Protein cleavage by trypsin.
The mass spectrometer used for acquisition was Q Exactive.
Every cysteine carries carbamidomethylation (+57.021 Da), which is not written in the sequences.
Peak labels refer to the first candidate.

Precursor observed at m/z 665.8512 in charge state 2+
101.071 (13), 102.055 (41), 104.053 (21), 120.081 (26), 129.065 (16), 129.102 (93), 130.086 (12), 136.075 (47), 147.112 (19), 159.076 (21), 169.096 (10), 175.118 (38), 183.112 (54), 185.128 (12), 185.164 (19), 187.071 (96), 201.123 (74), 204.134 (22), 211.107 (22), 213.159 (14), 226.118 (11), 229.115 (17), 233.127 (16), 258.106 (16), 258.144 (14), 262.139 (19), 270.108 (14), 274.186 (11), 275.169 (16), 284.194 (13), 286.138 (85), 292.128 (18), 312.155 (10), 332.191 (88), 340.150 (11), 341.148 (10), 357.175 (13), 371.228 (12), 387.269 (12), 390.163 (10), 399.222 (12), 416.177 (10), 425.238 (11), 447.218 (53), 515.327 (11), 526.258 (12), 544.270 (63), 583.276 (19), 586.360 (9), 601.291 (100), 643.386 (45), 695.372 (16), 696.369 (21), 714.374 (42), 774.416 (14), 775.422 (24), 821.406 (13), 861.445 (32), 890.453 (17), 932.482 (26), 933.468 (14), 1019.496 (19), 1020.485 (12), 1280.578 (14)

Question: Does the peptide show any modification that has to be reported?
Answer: Yes - deamidation on N10.

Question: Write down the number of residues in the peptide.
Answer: It contains 14 residues.

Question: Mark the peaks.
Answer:
y1 +K 147.11
y2 +G 204.13
y3 +A 275.17
y4 +G 332.19
y5 +N[+0.9840] 447.22
y6 +P 544.27
y7 +G 601.29
y8 +L 714.37
y9 +F 861.45
y10 +A 932.48
b2 +GE 187.07
b3 +V 286.14
b4 +L 399.22
y1-H2O 129.10
y1-NH3 130.09
a2 159.08
a3 258.14
a4 371.23
internal GA-CO 101.07
internal GA 129.07
internal LA 185.13
internal VL-CO 185.16
internal EV-CO 201.12
internal EV-H2O 211.11
internal VL 213.16
internal EV 229.12
internal GPN[+0.9840] 270.11
internal VLA 284.19
imm. E 102.06
imm. F 120.08

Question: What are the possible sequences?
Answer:
1. GEVLAFLGPN[+0.9840]GAGK (99%)

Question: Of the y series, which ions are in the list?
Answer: y1, y2, y3, y4, y5, y6, y7, y8, y9 and y10.